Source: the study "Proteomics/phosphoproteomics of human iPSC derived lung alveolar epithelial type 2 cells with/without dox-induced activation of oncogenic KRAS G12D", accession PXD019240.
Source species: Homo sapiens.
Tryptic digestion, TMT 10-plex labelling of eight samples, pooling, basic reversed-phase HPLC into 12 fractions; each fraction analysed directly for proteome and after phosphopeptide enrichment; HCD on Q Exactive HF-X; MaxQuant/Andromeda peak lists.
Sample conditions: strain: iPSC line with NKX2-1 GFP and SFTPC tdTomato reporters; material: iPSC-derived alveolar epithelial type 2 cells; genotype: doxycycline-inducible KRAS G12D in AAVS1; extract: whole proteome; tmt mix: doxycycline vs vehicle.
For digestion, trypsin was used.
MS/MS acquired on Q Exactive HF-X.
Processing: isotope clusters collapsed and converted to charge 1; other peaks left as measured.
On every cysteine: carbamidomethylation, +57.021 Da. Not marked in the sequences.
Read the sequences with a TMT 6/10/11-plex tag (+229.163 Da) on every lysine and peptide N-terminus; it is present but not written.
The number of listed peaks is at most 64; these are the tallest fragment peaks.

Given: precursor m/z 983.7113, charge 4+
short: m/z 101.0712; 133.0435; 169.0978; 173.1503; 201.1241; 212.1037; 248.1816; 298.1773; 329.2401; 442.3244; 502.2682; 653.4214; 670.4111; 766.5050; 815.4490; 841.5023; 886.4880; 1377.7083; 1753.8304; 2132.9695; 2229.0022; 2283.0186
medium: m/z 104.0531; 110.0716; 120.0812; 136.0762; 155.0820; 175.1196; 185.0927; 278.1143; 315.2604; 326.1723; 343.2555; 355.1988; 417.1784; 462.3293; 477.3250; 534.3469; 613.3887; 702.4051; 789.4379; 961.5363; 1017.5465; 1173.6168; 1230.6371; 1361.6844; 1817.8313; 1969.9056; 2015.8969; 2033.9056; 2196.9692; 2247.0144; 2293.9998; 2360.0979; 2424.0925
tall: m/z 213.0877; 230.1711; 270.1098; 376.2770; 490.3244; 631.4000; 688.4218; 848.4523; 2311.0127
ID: LFPN[Deamidated]SLDQTDM[Oxidation]HGDSEYNIMFGPDICGPGTK
Estimated confidence: good
Lower-ranked matches: LFPN[Deamidated]SLDQTDMH[Oxidation]GDSEYNIMFGPDICGPGTK - speculative
Positional isomers that this scan does not fully resolve.
Modifications: deamidation on N4 and oxidation on M11
Calculated mass: 3930.8156 Da
Error: +0.1 ppm
Intensity explained: 91%
Bond coverage: 21 of 30
Protein's organism: Homo sapiens
Observed mass: 3930.816 Da
Stretches of unproven order: P3-N4, L6-D7, Q8-D10, M11-D14, S15-E16, P23-D24
What each peak is (best match):
y4 631.40
y5 688.42
tag ion 230.17
y6 848.45
b2 490.32
internal PN[Deamidated] 213.09
b18 2311.01
y1 376.28
internal GPD 270.11
b1 343.26
b4 702.41
imm(F) 120.08
imm(Y) 136.08
b18-CH4SO 2247.01
imm(H) 110.07
y3 534.35
b16 2033.91
y9 1173.62
y2 477.33
b19 2424.09
b7 1017.55
y4-H2O 613.39
y10 1230.64
a1 315.26
internal GP 155.08
b10 1361.68
internal FGPD 417.18
b17 2196.97
b16-CH4SO 1969.91
b14 1817.83
b18-NH3 2294.00
internal PDI 326.17
b16-H2O 2015.90
a2 462.33
internal PN[Deamidated]-CO 185.09
b19-CH4SO 2360.10
y7 961.54
imm(M) 104.05
b5 789.44
internal YN 278.11
b14-CH4SO 1753.83
y11 1377.71
y5-H2O 670.41
internal GPG 212.10
b17-CH4SO 2132.97
internal SL 201.12
imm(C(cam)) 133.04
a18 2283.02
imm(Q) 101.07